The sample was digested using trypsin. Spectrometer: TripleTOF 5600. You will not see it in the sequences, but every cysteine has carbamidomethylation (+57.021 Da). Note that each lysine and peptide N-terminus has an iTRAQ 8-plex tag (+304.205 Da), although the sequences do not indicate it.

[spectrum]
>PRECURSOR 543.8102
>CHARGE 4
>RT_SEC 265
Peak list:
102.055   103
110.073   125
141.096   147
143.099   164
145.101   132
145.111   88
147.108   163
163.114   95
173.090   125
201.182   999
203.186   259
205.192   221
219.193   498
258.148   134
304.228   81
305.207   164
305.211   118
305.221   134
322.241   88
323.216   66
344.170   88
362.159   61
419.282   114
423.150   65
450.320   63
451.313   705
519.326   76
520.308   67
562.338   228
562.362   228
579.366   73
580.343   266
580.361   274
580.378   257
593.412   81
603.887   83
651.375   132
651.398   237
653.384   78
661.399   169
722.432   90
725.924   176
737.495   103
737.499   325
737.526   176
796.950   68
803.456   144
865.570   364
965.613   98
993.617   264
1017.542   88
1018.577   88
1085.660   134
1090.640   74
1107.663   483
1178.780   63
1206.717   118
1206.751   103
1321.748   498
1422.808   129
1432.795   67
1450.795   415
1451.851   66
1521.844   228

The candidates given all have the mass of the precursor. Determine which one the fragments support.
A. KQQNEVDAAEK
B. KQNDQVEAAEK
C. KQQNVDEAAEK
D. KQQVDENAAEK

Answer: C (KQQNVDEAAEK).

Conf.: 99%
Fragment assignments:
451.313 → y1
1321.748 → b6
1107.663 → b4
1450.795 → b7
865.570 → b2
580.361 → y2
993.617 → b3
651.398 → y3
1521.844 → b8
737.526 → b1
661.399 → b6^2+
1422.808 → a7
305.211 → cleaved tag
1206.751 → b5
102.055 → E immonium
722.432 → y4
1090.640 → b4-NH3
796.950 → b9^2+
1432.795 → b7-H2O